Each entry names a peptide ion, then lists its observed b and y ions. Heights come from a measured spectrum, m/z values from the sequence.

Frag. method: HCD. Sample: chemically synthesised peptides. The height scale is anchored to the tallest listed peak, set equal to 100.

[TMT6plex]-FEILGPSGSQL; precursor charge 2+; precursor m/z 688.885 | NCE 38
#1 132.102 4.0 y1
#2 260.160 7.0 y2
#3 347.193 2.0 y3
#4 377.239 13.0 b1
#5 506.281 79.0 b2
#6 588.299 4.0 y6
#7 619.365 96.0 b3
#8 645.320 4.0 y7
#9 732.449 93.0 b4
#10 789.471 100.0 b5
#11 886.524 2.0 b6
#12 973.556 11.0 b7
#13 1030.577 9.0 b8
#14 1117.609 6.0 b9
#15 1245.668 1.0 b10

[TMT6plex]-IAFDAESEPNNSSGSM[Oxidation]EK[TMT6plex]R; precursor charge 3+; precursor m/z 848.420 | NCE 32
#1 175.119 24.4 y1
#2 266.692 70.8 y2^2
#3 331.213 6.1 y3^2
#4 343.254 82.9 b1
#5 404.731 2.4 y4^2
#6 414.291 52.4 b2
#7 448.247 2.4 y5^2
#8 476.758 4.9 y6^2
#9 520.274 6.1 y7^2
#10 532.377 8.5 y2
#11 561.360 23.2 b3
#12 563.790 7.3 y8^2
#13 620.811 6.1 y9^2
#14 661.419 2.4 y3
#15 676.387 100.0 b4
#16 677.833 3.7 y10^2
#17 726.359 97.6 y11^2
#18 747.424 23.2 b5
#19 790.880 4.9 y12^2
#20 834.396 24.4 y13^2
#21 876.466 36.6 b6
#22 898.918 3.7 y14^2
#23 934.436 36.6 y15^2
#24 952.508 2.4 y6
#25 963.498 17.1 b7
#26 991.950 7.3 y16^2
#27 1039.540 3.7 y7
#28 1092.541 61.0 b8
#29 1101.003 14.6 y18^2
#30 1126.572 4.9 y8
#31 1185.070 7.3 b18^2
#32 1451.711 3.7 y11

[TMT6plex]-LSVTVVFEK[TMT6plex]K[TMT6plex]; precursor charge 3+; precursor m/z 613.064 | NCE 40
#1 343.254 100.0 b1
#2 367.270 29.0 y2^2
#3 376.276 78.0 y1
#4 430.286 58.0 b2
#5 431.792 10.0 y3^2
#6 505.326 27.0 y4^2
#7 529.355 41.0 b3
#8 554.860 23.0 y5^2
#9 604.394 21.0 y6^2
#10 630.402 65.0 b4
#11 654.918 34.0 y7^2
#12 704.452 20.0 y8^2
#13 729.471 61.0 b5
#14 731.458 16.0 b9^2
#15 733.534 27.0 y2
#16 747.968 49.0 y9^2
#17 828.539 43.0 b6
#18 862.576 26.0 y3
#19 975.608 17.0 b7
#20 1009.645 56.0 y4
#21 1104.650 16.0 b8
#22 1108.713 37.0 y5
#23 1207.781 16.0 y6
#24 1308.829 17.0 y7

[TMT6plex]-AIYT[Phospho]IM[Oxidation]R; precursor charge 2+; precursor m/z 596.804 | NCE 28
#1 175.119 96.0 y1
#2 301.207 44.0 b1
#3 322.154 30.0 y2
#4 414.291 41.0 b2
#5 435.238 100.0 y3
#6 577.355 26.0 b3
#7 1018.488 16.0 b6

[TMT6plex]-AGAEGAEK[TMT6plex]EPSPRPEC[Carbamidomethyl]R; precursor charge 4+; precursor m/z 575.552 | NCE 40
#1 175.119 19.0 y1
#2 281.126 3.0 y4^2
#3 301.207 10.0 b1
#4 335.150 30.0 y2
#5 358.229 5.0 b2
#6 407.703 8.0 y6^2
#7 429.266 17.0 b3
#8 451.219 2.0 y7^2
#9 495.600 4.0 y10^3
#10 499.745 100.0 y8^2
#11 558.308 16.0 b4
#12 561.245 30.0 y4
#13 580.321 4.0 b13^3
#14 581.300 4.0 y13^3
#15 586.837 24.0 b8^2
#16 615.330 22.0 b5
#17 624.314 2.0 y14^3
#18 651.359 59.0 b9^2
#19 655.686 8.0 b15^3
#20 667.000 9.0 y16^3
#21 686.367 12.0 b6
#22 709.030 9.0 b16^3
#23 743.401 7.0 b11^2
#24 807.417 2.0 y11^2
#25 814.399 2.0 y6
#26 815.410 10.0 b7
#27 998.484 4.0 y8
#28 999.997 2.0 y16^2

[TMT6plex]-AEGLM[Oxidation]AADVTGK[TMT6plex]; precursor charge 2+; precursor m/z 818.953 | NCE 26
#1 301.207 28.6 b1
#2 376.276 12.5 y1
#3 430.250 50.0 b2
#4 433.297 35.7 y2
#5 487.271 14.3 b3
#6 534.345 37.5 y3
#7 600.355 35.7 b4
#8 633.413 100.0 y4
#9 668.853 3.6 y11^2
#10 747.391 21.4 b5
#11 748.440 28.6 y5
#12 889.465 16.1 b7
#13 890.514 32.2 y7
#14 1004.492 64.3 b8
#15 1037.550 19.6 y8
#16 1103.560 16.1 b9
#17 1150.634 3.6 y9
#18 1204.608 12.5 b10
#19 1207.655 23.2 y10
#20 1261.630 5.4 b11
#21 1336.698 16.1 y11